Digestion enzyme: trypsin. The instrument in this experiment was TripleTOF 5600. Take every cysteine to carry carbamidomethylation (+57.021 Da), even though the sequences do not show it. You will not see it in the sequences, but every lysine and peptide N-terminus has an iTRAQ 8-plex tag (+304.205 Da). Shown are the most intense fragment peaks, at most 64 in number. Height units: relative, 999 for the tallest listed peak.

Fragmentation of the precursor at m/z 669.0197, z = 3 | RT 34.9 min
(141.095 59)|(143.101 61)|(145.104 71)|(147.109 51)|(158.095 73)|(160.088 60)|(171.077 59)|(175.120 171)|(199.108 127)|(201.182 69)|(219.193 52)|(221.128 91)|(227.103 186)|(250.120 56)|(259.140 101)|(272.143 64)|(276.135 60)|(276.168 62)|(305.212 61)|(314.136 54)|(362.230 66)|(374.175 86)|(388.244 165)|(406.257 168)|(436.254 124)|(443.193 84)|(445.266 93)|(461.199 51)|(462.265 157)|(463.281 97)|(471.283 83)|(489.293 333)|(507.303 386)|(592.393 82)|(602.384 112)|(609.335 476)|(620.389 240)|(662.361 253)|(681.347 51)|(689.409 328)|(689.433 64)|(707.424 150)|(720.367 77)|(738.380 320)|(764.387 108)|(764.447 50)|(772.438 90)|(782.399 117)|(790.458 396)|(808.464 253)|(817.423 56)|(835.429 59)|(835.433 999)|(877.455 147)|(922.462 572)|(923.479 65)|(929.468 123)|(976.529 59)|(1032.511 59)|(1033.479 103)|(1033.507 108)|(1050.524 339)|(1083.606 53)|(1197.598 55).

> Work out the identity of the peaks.
175.120 → y1
276.168 → y2
462.265 → y4
609.335 → y5
738.380 → y6
835.433 → y7
922.462 → y8
1050.524 → y9
1197.598 → y10
406.257 → b1
507.303 → b2
620.389 → b3
707.424 → b4
808.464 → b5
1083.606 → b7
158.095 → y1-NH3
259.140 → y2-NH3
720.367 → y6-H2O
817.423 → y7-H2O
1032.511 → y9-H2O
1033.507 → y9-NH3
489.293 → b2-H2O
602.384 → b3-H2O
689.409 → b4-H2O
790.458 → b5-H2O
592.393 → a3
199.108 → int. PE-CO
227.103 → int. PE
276.135 → int. FQ
314.136 → int. SPE
305.212 → whole tag

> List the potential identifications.
TTLSTFQSPEFSVTR, 99%

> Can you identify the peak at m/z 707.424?
Ion b4 is the peak at m/z 707.424: the first 4 residues (TTLS), charge 1+.

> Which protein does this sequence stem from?
Sorting nexin-5 (Snx5, Q9D8U8), residues 53 to 67.